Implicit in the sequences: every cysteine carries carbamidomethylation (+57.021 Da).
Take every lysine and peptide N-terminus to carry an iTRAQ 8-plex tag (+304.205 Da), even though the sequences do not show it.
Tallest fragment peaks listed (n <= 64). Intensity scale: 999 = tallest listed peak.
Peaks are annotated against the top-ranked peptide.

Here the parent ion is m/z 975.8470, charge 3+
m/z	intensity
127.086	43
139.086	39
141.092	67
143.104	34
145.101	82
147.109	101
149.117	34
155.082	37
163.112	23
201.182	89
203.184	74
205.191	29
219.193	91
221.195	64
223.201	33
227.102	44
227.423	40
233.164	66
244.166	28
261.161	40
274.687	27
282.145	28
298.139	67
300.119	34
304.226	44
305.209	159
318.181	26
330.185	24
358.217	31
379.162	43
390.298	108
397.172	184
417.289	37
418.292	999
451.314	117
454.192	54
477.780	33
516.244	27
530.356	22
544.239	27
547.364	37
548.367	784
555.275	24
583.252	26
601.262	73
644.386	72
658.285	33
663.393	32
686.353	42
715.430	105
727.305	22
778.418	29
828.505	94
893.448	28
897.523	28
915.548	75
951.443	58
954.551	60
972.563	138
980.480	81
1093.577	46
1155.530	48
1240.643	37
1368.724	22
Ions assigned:
* 127.086 = int. GP-CO
* 155.082 = int. GP
* 227.102 = int. PE
* 233.164 = int. LF-CO
* 261.161 = int. LF
* 274.687 = y_2++
* 282.145 = int. PPS
* 298.139 = int. PEA
* 300.119 = int. PSD
* 305.209 = intact tag
* 318.181 = int. FGL
* 390.298 = a_1
* 397.172 = int. PPSD
* 418.292 = b_1
* 451.314 = y_1
* 530.356 = y_2-H2O
* 544.239 = int. PPSDF
* 548.367 = y_2
* 555.275 = int. PEALSG
* 601.262 = int. PPSDFG
* 644.386 = b_3
* 663.393 = y_3
* 715.430 = b_4
* 778.418 = y_4
* 828.505 = b_5
* 893.448 = y_5
* 897.523 = b_6-H2O
* 915.548 = b_6
* 954.551 = b_7-H2O
* 972.563 = b_7
* 980.480 = y_6
* 1093.577 = y_7
* 1240.643 = y_8
* 1368.724 = b_11
Candidate: IPEALSGPPSDFGLFLSDDDPK - 99%
Elemental formula: C119[13C]14H205N29[15N]2O42 | Calculated monoisotopic mass: 2924.5269 Da | Explained intensity: 73% | Backbone bonds with an ion: 15 of 21 | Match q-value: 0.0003 | Order not shown by the fragments: P2-E3, P8-D11, F12-L14

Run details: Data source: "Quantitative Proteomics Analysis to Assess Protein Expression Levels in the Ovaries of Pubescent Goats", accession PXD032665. The analysed material came from Capra hircus. Digestion was done with trypsin. Source instrument: Q Exactive HF.